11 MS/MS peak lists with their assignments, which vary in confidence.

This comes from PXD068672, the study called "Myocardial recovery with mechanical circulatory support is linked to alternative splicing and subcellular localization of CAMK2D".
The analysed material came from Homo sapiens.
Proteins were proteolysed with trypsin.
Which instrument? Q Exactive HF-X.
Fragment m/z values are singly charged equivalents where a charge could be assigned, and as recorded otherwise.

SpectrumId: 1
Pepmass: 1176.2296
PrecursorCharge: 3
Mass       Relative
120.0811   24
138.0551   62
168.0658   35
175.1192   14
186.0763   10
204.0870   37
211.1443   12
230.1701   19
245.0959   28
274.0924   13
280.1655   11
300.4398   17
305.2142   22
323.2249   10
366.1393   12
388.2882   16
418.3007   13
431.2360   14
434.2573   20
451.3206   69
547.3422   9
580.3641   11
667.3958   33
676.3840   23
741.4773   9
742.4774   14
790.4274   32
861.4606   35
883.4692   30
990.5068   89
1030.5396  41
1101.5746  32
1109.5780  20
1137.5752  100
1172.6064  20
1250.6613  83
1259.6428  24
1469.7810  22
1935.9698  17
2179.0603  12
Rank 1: (tmtpro)-ELENAEFIPM(ox)PDSPS(ph)PLSAAFSESEK(tmtpro) [50%] or (tmtpro)-ELENAEFIPM(ox)PDS(ph)PSPLSAAFSESEK(tmtpro) [50%]
The peaks do not settle the modification site.
Peak assignments (first sequence):
  120.0811 Imm-F
  211.1443 internal IP
  245.0959 internal PM(ox)
  305.2142 intact tag
  434.2573 b1
  451.3206 y1
  547.3422 b2
  580.3641 y2
  667.3958 y3
  676.3840 b3
  790.4274 b4
  861.4606 b5
  883.4692 y5
  990.5068 b6
  1030.5396 y6
  1101.5746 y7
  1109.5780 a7
  1137.5752 b7
  1172.6064 y8
  1250.6613 b8
  1259.6428 y9
  1469.7810 y11
  2179.0603 y18-H3PO4

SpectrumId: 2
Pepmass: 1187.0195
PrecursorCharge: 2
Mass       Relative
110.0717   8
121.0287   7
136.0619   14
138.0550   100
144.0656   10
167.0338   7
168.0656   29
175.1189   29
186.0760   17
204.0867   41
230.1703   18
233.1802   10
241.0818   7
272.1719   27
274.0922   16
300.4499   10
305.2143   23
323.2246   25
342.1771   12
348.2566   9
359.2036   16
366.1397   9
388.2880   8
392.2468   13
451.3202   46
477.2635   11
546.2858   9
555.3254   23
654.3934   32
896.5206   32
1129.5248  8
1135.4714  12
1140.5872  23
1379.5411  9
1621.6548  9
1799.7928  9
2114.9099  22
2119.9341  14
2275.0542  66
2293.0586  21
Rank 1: (tmtpro)-GDS(ph)ESEEDEDLEVPVPSR [80%] or (tmtpro)-GDSES(ph)EEDEDLEVPVPSR [10%]
The peaks do not settle the modification site.
Peak assignments (first sequence):
  175.1189 y1
  305.2143 intact tag
  342.1771 y3-NH3
  359.2036 y3
  477.2635 b2
  546.2858 b3-H3PO4
  555.3254 y5
  654.3934 y6
  896.5206 y8
  1135.4714 b8-H3PO4
  1140.5872 y10
  1379.5411 b10-H3PO4
  1621.6548 b12-H3PO4

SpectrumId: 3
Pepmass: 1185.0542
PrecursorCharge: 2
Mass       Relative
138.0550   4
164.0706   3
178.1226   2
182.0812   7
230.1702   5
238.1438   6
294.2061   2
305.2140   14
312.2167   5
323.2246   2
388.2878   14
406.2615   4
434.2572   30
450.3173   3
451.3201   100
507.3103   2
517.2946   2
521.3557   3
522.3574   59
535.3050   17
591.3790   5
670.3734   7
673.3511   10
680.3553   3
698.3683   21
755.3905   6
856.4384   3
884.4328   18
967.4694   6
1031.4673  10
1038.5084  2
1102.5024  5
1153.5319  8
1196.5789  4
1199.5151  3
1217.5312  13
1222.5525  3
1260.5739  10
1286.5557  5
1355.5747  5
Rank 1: (tmtpro)-ENPDMANPSAM(ox)S(ph)TTAK(tmtpro) [30%] or (tmtpro)-ENPDM(ox)ANPSAMS(ph)TTAK(tmtpro) [20%] or (tmtpro)-ENPDMANPSAM(ox)STT(ph)AK(tmtpro) [15%] or (tmtpro)-ENPDMANPSAM(ox)ST(ph)TAK(tmtpro) [15%] or anything else [20%]
The peaks do not settle the modification site.
Peak assignments (first sequence):
  305.2140 intact tag
  406.2615 a1
  434.2572 b1
  451.3201 y1
  522.3574 y2

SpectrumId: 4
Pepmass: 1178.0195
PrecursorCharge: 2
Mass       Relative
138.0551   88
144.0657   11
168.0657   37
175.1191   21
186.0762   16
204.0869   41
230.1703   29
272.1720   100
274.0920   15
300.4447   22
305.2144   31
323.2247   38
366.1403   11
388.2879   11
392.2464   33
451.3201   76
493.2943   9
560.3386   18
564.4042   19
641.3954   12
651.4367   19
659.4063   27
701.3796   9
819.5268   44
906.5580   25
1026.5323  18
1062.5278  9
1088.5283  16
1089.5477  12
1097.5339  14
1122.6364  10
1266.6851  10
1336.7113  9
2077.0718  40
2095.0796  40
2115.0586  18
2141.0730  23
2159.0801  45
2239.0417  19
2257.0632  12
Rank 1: (tmtpro)-STS(ph)M(ox)DS(ph)GSSESPASLK(tmtpro) [90%]
Peak assignments:
  305.2144 intact tag
  392.2464 b1
  451.3201 y1
  493.2943 b2
  564.4042 y2
  651.4367 y3
  819.5268 y5
  906.5580 y6
  1122.6364 y8
  1266.6851 y10

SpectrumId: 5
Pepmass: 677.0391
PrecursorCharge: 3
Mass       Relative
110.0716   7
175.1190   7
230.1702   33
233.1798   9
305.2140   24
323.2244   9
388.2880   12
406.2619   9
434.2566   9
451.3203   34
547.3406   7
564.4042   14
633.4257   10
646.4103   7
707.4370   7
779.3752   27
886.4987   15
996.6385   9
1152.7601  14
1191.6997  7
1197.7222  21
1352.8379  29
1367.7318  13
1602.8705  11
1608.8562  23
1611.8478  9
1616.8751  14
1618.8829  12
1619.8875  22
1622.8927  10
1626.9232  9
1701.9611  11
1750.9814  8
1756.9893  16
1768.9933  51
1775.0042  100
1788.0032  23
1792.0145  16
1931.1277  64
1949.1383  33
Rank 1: (tmtpro)-TEEDSK(tmtpro)S(ph)IK(tmtpro) [90%] or (tmtpro)-TEEDS(ph)K(tmtpro)SIK(tmtpro) [5%]
The peaks do not settle the modification site.
Peak assignments (first sequence):
  305.2140 intact tag
  406.2619 b1
  451.3203 y1
  564.4042 y2
  633.4257 y3-H3PO4
  779.3752 b4
  1152.7601 y5-H3PO4
  1367.7318 b7-H3PO4

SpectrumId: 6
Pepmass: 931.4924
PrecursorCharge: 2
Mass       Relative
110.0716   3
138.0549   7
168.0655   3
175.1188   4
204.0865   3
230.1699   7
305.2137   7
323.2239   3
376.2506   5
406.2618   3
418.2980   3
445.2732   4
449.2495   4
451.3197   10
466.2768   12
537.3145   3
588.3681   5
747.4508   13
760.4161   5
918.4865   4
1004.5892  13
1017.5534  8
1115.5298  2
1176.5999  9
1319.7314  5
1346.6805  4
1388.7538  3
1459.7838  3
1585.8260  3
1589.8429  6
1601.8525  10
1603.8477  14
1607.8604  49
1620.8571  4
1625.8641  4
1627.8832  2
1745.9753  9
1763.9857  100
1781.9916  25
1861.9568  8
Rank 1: (tmtpro)-AS(ph)SLDSAVPIAPPPR [98%]
Peak assignments:
  175.1188 y1
  305.2137 intact tag
  376.2506 b1
  445.2732 b2-H3PO4
  449.2495 y4-NH3
  466.2768 y4
  537.3145 y5
  747.4508 y7
  760.4161 b5-H3PO4
  918.4865 b7-H3PO4
  1004.5892 y10
  1017.5534 b8-H3PO4
  1115.5298 b8
  1319.7314 y13
  1388.7538 y14-H3PO4

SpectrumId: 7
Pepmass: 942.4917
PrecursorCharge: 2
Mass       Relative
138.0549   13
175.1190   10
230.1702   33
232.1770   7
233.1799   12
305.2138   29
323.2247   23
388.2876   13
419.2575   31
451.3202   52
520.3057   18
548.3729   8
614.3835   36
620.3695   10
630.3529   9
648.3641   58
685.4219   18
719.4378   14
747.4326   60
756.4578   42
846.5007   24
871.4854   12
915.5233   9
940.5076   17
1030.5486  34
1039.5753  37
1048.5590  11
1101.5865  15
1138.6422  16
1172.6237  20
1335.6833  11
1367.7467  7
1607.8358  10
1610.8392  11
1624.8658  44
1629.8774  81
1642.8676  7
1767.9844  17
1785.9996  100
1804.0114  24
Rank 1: (tmtpro)-NTQVVS(ph)DAAYK(tmtpro) [99%]
Peak assignments:
  305.2138 intact tag
  419.2575 b1
  451.3202 y1
  520.3057 b2
  614.3835 y2
  620.3695 a3
  630.3529 b3-H2O
  648.3641 b3
  685.4219 y3
  719.4378 a4
  747.4326 b4
  756.4578 y4
  846.5007 b5
  871.4854 y5
  915.5233 b6-H3PO4
  940.5076 y6-H3PO4
  1030.5486 b7-H3PO4
  1039.5753 y7-H3PO4
  1101.5865 b8-H3PO4
  1138.6422 y8-H3PO4
  1172.6237 b9-H3PO4
  1335.6833 b10-H3PO4
  1367.7467 y10-H3PO4

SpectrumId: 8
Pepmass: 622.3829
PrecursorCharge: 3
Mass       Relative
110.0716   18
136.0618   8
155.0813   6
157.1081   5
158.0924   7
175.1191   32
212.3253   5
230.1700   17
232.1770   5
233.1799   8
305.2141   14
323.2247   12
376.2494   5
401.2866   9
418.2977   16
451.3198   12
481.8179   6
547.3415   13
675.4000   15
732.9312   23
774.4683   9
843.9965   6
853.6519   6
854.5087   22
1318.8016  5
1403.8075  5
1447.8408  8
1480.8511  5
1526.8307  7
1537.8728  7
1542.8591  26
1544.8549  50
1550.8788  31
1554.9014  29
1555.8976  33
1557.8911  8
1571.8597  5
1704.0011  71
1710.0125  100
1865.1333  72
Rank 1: (tmtpro)-LEQVEK(tmtpro)ELLR [99%]
Peak assignments:
  157.1081 y1-H2O
  158.0924 y1-NH3
  175.1191 y1
  305.2141 intact tag
  401.2866 y3
  418.2977 b1
  481.8179 y5++
  547.3415 b2
  675.4000 b3
  732.9312 b7++
  774.4683 b4
  1318.8016 y8
  1447.8408 y9
  1865.1333 precursor

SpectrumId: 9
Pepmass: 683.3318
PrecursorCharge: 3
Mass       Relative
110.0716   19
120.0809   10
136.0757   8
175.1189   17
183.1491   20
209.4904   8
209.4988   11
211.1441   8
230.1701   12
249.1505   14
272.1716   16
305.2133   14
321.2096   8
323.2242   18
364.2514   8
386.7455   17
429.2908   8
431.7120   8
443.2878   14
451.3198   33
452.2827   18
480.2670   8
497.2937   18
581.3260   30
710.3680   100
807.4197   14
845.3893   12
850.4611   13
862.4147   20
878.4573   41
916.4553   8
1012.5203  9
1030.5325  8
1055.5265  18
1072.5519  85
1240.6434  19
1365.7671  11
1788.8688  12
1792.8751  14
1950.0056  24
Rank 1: (tmtpro)-FEEPAPLSYDS(ph)RPR [99%]
Peak assignments:
  120.0809 Imm-F
  136.0757 Imm-Y
  175.1189 y1
  183.1491 internal PL-CO
  211.1441 internal PL
  249.1505 y4-H3PO4++
  272.1716 y2
  305.2133 intact tag
  431.7120 y7-H3PO4++
  452.2827 b1
  497.2937 y4-H3PO4
  581.3260 b2
  710.3680 b3
  807.4197 b4
  850.4611 a5
  862.4147 y7-H3PO4
  878.4573 b5
  1072.5519 y9-H3PO4
  1240.6434 y11-H3PO4

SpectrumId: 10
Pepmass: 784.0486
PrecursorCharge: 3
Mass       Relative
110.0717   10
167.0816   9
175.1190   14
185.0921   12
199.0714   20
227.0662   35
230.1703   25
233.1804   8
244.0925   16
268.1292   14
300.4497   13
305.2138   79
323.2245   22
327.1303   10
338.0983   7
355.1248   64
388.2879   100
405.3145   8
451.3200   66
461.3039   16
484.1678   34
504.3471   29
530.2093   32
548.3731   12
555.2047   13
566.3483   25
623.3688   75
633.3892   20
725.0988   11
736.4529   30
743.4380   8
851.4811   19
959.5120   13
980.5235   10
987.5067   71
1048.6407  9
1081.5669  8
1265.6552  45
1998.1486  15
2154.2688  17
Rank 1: (ac)-S(ph)DQEAK(tmtpro)PSTEDLGDK(tmtpro) [99%]
Peak assignments:
  167.0816 internal PS-H2O
  185.0921 internal PS
  227.0662 b2-H3PO4
  244.0925 internal DQ
  305.2138 intact tag
  355.1248 b3-H3PO4
  451.3200 y1
  484.1678 b4-H3PO4
  504.3471 internal AK(tmtpro)
  530.2093 internal PSTED
  555.2047 b5-H3PO4
  566.3483 y2
  623.3688 y3
  633.3892 internal EAK(tmtpro)
  736.4529 y4
  851.4811 y5
  980.5235 y6
  987.5067 b6-H3PO4
  1081.5669 y7
  1265.6552 y9

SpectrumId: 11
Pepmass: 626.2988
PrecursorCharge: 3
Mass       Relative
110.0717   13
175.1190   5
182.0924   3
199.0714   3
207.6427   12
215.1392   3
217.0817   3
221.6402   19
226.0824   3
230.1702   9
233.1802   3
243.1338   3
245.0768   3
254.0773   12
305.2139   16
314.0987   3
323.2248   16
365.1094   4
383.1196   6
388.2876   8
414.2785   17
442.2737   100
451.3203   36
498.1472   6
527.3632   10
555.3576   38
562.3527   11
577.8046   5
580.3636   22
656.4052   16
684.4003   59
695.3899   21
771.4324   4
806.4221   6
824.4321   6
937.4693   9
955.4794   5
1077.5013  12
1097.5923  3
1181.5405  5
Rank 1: (tmtpro)-HLESS(ph)DEDEK(tmtpro) [95%]
Peak assignments:
  110.0717 Imm-H
  199.0714 internal ES-H2O
  215.1392 internal LE-CO
  217.0817 internal ES
  221.6402 b1++
  243.1338 internal LE
  245.0768 internal DE
  305.2139 intact tag
  414.2785 a1
  442.2737 b1
  451.3203 y1
  527.3632 a2
  555.3576 b2
  562.3527 y2-H2O
  580.3636 y2
  656.4052 a3
  684.4003 b3
  695.3899 y3
  771.4324 b4
  806.4221 y4-H2O
  824.4321 y4
  955.4794 b6-H3PO4